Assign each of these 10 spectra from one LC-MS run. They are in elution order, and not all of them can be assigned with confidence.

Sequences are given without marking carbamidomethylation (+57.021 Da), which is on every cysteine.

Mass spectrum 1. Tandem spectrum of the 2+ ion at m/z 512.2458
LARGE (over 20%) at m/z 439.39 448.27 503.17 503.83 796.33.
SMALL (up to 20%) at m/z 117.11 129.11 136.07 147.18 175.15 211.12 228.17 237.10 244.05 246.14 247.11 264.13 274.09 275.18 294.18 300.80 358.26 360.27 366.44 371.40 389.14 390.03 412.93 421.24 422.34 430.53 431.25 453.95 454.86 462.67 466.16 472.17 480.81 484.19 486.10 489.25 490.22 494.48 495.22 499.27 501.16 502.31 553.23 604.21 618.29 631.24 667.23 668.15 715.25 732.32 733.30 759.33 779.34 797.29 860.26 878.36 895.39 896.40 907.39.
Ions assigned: y(1)-H2O+ at 129.11 | imm(Y) at 136.07 | y(1)+ at 147.18 | a(2)+ at 264.13 | b(2)-H2O+ at 274.09 | b(2)-NH3+ at 275.18 | y(3)+ at 360.27 | b(3)-NH3+ at 389.14 | b(3)-NH3+ isotope at 390.03 | b(7)++ or y(7)-H2O++ at 439.39 | y(7)++ at 448.27 | y(4)+ at 489.25 | y(4)+ isotope at 490.22 | precursor-H2O++ at 503.17 | y(5)+ at 618.29 | y(6)+ at 732.32 | y(6)+ isotope at 733.30 | b(7)-NH3+ at 860.26 | y(7)-NH3+ at 878.36 | y(7)+ at 895.39
Top hit: QYNEEGRK
P(correct): 0.90
Explained intensity: 37% | Backbone bonds with an ion: 6 of 7 | Measured neutral mass: 1022.477 Da

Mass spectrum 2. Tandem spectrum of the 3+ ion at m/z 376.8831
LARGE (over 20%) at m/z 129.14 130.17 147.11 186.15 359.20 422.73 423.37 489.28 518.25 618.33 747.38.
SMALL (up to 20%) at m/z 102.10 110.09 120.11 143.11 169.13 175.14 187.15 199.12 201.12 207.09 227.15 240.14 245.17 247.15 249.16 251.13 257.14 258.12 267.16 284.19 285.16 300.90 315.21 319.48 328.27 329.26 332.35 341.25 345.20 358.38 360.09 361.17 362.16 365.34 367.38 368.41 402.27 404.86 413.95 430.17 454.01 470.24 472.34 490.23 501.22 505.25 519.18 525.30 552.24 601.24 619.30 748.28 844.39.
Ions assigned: y(1)-H2O+ at 129.14 | b(3)++ at 143.11 | y(1)+ at 147.11 | b(2)-NH3+ at 169.13 | b(2)+ at 186.15 | y(4)++ at 245.17 | a(3)+ at 257.14 | b(3)-H2O+ at 267.16 | b(3)+ at 285.16 | b(9)+++ at 328.27 | y(3)+ at 402.27 | b(8)-H2O++ at 404.86 | b(8)++ or y(7)-H2O++ at 413.95 | y(7)++ at 422.73 | y(8)++ or y(4)-NH3+ at 472.34 | y(4)+ at 489.28 | y(5)-NH3+ at 601.24 | y(5)+ at 618.33 | y(5)+ isotope at 619.30 | y(6)+ at 747.38 | y(6)+ isotope at 748.28 | y(7)+ at 844.39
Top hit: GKVPEESVRK
P(correct): 0.99
Explained intensity: 48% | Backbone bonds with an ion: 7 of 9 | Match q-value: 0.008 | Measured neutral mass: 1127.627 Da

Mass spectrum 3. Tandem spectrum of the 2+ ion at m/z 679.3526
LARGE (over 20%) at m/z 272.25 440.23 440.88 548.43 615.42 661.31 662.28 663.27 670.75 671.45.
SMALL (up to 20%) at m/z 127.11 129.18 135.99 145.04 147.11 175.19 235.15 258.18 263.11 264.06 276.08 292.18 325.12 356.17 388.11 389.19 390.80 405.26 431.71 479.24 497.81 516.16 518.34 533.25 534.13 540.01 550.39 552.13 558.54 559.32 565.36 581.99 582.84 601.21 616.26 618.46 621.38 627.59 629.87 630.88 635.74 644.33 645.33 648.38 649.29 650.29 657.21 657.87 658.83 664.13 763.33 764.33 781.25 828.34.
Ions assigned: imm(Y) at 135.99 | y(1)+ at 175.19 | a(2)+ at 235.15 | b(2)+ at 263.11 | y(2)+ at 272.25 | y(6)++ at 390.80 | y(7)++ at 440.23 | b(4)+ at 479.24 | y(8)++ at 497.81 | y(9)++ or y(4)-NH3+ at 548.43 | a(5)+ at 550.39 | y(4)+ at 565.36 | y(10)++ at 629.87 | y(5)-H2O+ at 648.38 | precursor-H2O++ at 670.75
Top hit: VYTDVNTHRPR
P(correct): 0.95
Explained intensity: 28% | Backbone bonds with an ion: 8 of 10 | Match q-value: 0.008 | Measured neutral mass: 1356.691 Da

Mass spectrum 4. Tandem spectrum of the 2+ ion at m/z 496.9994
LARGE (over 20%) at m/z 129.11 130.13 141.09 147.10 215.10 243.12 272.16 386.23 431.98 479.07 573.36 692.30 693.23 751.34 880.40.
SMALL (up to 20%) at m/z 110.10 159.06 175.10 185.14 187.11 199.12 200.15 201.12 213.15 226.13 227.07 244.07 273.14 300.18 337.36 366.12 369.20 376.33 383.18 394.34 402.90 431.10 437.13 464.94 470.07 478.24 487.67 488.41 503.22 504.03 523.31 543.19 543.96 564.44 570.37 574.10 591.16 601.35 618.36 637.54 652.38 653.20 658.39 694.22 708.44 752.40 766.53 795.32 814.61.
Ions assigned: no assignments
Top hit: no confident match
Measured neutral mass: 991.984 Da

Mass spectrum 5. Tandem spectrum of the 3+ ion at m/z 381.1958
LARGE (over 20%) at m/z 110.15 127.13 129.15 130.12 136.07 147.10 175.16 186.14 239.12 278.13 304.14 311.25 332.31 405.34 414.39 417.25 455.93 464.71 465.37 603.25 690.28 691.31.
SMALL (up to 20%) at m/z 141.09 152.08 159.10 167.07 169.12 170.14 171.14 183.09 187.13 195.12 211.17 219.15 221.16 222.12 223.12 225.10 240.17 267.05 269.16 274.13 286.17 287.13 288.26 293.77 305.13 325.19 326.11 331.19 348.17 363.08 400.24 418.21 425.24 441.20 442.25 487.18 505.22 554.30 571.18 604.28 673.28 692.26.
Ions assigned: imm(H) at 110.15 | imm(W) at 159.10 | y(1)+ at 175.16 | a(2)+ at 186.14 | y(2)-H2O+ at 286.17 | y(2)+ at 304.14 | b(6)++ at 363.08 | y(6)++ at 414.39 | y(3)+ at 417.25 | y(3)+ isotope at 418.21 | y(7)++ at 464.71 | y(4)+ at 603.25 | y(4)+ isotope at 604.28 | y(5)+ at 690.28 | y(5)+ isotope at 691.31
Top hit: NVTHSWIER
P(correct): 0.98
Explained intensity: 45% | Backbone bonds with an ion: 7 of 8 | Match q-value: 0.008 | Measured neutral mass: 1140.566 Da

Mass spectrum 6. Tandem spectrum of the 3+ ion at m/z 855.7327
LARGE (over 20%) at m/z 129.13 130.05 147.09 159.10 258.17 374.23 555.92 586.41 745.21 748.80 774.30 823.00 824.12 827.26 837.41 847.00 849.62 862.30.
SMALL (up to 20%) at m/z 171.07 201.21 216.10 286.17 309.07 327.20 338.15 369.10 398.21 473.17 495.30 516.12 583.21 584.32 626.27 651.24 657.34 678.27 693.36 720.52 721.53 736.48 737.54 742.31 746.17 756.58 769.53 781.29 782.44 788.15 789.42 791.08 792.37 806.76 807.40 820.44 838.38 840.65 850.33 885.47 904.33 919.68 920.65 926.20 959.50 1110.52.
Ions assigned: no assignments
Top hit: none found
Measured neutral mass: 2564.176 Da

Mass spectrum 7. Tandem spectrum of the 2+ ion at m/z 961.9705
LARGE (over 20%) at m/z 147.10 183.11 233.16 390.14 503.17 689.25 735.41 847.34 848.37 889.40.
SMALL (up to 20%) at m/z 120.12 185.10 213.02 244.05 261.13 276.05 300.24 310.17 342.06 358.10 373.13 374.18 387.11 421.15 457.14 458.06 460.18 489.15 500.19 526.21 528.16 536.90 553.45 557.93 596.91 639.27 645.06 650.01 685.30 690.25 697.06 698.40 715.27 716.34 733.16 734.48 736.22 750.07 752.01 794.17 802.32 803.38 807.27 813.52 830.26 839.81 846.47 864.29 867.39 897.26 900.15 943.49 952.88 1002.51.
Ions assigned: y(1)+ at 147.10 | a(2)+ at 233.16 | b(2)+ at 261.13 | y(2)+ at 276.05 | y(3)-NH3+ at 373.13 | y(3)+ at 390.14 | y(4)+ at 503.17 | y(5)+ at 689.25 | y(5)+ isotope at 690.25 | y(6)+ at 802.32 | y(6)+ isotope at 803.38 | y(7)+ at 889.40 | precursor-H2O++ at 952.88 | y(8)+ at 1002.51
Top hit: FLQDCQELSLWINEK
P(correct): 0.99
Explained intensity: 28% | Backbone bonds with an ion: 9 of 14 | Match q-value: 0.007 | Measured neutral mass: 1921.926 Da

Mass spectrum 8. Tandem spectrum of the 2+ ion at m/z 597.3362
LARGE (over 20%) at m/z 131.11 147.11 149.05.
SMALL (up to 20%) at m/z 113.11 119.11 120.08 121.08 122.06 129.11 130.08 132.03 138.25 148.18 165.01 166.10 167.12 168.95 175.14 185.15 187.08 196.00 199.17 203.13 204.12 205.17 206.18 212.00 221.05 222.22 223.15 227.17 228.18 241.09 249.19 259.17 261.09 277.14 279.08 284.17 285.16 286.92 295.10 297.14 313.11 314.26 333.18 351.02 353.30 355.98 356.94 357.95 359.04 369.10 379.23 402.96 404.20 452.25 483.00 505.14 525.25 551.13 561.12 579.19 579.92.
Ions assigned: no assignments
Top hit: unknown
Measured neutral mass: 1192.658 Da

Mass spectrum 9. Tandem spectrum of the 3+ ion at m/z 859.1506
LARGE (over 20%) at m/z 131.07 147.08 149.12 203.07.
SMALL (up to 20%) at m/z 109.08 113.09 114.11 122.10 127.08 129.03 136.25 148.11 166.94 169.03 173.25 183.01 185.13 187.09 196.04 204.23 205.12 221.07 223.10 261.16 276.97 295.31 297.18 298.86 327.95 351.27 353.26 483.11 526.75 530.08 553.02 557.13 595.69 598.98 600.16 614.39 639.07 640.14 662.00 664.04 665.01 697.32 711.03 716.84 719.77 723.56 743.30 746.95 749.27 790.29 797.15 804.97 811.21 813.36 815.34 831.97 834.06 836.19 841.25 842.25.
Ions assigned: no assignments
Top hit: unassigned
Measured neutral mass: 2574.430 Da

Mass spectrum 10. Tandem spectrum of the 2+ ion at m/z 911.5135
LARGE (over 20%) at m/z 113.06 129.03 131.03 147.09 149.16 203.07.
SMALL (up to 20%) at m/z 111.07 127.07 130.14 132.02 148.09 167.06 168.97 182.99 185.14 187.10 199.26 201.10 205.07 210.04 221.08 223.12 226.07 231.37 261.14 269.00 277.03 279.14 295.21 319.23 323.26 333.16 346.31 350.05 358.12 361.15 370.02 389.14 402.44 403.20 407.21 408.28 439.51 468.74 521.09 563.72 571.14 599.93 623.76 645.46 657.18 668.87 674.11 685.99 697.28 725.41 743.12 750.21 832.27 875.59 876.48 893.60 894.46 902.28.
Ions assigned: no assignments
Top hit: none found
Measured neutral mass: 1821.012 Da

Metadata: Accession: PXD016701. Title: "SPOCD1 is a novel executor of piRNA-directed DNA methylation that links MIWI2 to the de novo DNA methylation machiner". The sample was sourced from Mus musculus. E16.5 foetal testes (50 per replicate) lysed hypotonically, benzonase-treated, anti-HA magnetic bead IP, Rapigest elution, trypsin digestion, STAGE-tip desalting; nanoLC (50 cm EasySpray) on Orbitrap Fusion Lumos, label-free DDA. Experimental condition: material: foetal testis; time: embryonic day 16.5; genotype: Spocd1 HA-tagged (Spocd1HA/+); treatment: benzonase; extract: anti-HA immunoprecipitation. Peptides were produced with trypsin as the protease. Instrument = Orbitrap Fusion Lumos; fragmentation = HCD. MS2 resolution: low (0.5 m/z tolerance).